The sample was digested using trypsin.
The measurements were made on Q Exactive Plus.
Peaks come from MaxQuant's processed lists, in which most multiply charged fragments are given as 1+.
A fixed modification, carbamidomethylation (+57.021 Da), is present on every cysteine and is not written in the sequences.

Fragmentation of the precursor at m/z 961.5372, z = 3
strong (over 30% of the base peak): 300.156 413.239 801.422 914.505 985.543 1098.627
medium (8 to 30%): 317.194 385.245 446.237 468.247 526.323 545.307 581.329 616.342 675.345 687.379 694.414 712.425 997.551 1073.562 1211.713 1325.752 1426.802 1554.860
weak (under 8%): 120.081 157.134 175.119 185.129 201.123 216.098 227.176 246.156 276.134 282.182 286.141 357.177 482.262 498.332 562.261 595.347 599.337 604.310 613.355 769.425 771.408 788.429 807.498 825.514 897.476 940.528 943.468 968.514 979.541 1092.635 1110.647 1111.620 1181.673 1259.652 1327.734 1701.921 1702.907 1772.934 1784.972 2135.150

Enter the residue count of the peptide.
A total of 28 residues.

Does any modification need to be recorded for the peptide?
No, none to report.

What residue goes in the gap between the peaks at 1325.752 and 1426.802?
For a gap of 101.050, the match is threonine (T), with residue mass 101.048.

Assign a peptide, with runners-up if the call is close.
1. IADIISVIDGIAFQTNILALNAAVEAAR - 0.99

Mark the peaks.
Imm-F 120.081
a2 157.134
y1 175.119
b2 185.129
internal-IS 201.123
internal-TN 216.098
internal-II 227.176
y2 246.156
internal-FQ 276.134
internal-IDG 286.141
b3 300.156
y3 317.194
internal-DGIA 357.177
a4 385.245
b4 413.239
y4 446.237
a5 498.332
b5 526.323
y5 545.307
b6-H2O 595.347
b6 613.355
y6 616.342
y7 687.379
b7-H2O 694.414
b7 712.425
y15-NH3(2+) 769.425
y8 801.422
b8-H2O 807.498
b8 825.514
y9-NH3 897.476
y9 914.505
b9 940.528
y10-NH3 968.514
b10-H2O 979.541
y10 985.543
b10 997.551
b11-H2O 1092.635
y11 1098.627
b11 1110.647
b12 1181.673
y12 1211.713
y13 1325.752
y14 1426.802
y15 1554.860
y16 1701.921
b17 1784.972

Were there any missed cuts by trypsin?
Zero missed sites.

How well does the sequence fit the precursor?
The error is -0.5 ppm relative to the theoretical m/z of 961.5377.

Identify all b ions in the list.
b2, b3, b4, b5, b6, b7, b8, b9, b10, b11, b12 and b17.